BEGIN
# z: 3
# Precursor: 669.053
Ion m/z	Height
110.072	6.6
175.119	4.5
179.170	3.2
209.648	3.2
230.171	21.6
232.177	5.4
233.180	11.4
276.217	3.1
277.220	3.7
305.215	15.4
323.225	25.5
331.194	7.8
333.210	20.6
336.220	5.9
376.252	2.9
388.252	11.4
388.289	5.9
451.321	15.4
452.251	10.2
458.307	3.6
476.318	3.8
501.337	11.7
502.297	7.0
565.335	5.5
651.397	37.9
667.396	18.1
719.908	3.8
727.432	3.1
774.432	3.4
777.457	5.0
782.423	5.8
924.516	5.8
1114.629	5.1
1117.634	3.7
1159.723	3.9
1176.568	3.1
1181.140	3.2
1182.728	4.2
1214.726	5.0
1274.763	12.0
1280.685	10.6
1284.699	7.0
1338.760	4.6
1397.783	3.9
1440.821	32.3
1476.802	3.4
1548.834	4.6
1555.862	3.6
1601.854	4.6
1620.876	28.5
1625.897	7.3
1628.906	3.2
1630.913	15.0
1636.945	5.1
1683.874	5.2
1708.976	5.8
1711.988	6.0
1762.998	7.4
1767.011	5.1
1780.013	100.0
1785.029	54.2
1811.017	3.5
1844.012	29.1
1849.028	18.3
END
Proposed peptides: {"[TMTpro]-M[Oxidation]LPEK[TMTpro]DSEK[TMTpro]": "90%"}
Formula: C69[13C]21H152N14[15N]6O27S
Monoisotopic mass: 2004.1383 Da
Bond coverage: 6 of 8
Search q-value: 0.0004
Protein: N-acyl-aliphatic-L-amino acid amidohydrolase (ACY1, A0A9F2NBI0)
Protein positions: 1-9
Species: Python bivittatus
Measured neutral mass: 2004.137 Da
Labelled peaks: 451.32: y1; 667.40: y3; 782.42: y4; 1214.73: y5; 1440.82: y7; 777.46: y8^2; 452.25: b1; 565.34: b2; 1338.76: b6; 501.34: b2-CH4SO; 727.43: b4-CH4SO; 1274.76: b6-CH4SO; 305.22: cleaved tag

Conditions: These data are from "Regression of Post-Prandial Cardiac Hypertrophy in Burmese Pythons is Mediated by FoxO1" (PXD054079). Sample: Python bivittatus. The sample: material: heart ventricle tissue; mixed: pooled feeding timepoints (TMT multiplex). Peptides were generated by digestion with trypsin. The data come from Q Exactive HF-X. These are deconvoluted peaks, so an ion of higher charge, the precursor included, can appear at its 1+ m/z.